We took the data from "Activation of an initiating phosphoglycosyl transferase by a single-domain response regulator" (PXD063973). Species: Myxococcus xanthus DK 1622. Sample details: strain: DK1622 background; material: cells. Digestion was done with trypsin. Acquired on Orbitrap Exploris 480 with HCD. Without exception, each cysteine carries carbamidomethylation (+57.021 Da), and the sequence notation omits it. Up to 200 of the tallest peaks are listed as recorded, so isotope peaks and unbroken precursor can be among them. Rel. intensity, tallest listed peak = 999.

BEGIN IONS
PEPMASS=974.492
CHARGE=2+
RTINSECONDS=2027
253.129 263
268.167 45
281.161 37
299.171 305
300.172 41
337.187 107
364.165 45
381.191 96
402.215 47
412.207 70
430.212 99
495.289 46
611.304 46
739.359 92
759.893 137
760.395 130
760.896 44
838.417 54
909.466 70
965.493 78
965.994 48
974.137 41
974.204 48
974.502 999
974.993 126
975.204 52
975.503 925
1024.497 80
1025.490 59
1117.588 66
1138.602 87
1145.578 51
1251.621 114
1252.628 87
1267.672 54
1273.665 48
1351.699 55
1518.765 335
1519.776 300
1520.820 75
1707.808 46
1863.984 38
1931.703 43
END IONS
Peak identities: y(2) +PH at 253.129, y(3) +Q at 381.191, y(5) +MV at 611.304, y(6) +Q at 739.359, y(7) +V at 838.417, y(8) +A at 909.466, y(9) +D at 1024.497, y(11) +NL at 1251.621, y(14) +PAV at 1518.765, y(14)^2 at 759.893, b(3) +QLG at 299.171, b(4) +M at 430.212, y(3)-NH3 at 364.165, b(3)-H2O at 281.161, b(4)-H2O at 412.207, a(4) at 402.215, precursor-H2O^2 at 965.493, precursor^2 at 974.502, int. PAV at 268.167, b(3) M+1 at 300.172, y(14)^2 M+1 at 760.395, y(14)^2 M+2 at 760.896, precursor-H2O^2 M+1 at 965.994, y(11) M+1 at 1252.628, y(14) M+1 at 1519.776
First choice: QLGMPAVNLDAVQMVQPH - 0.99
Modified residues: none; Chemical formula: C84H138N24O25S2; Calculated mass: 1946.9706 Da; Bonds covered: 10 of 17; Order not shown by the fragments: Q1-G3, P5-V7, N8-L9, M14-V15, P17-H18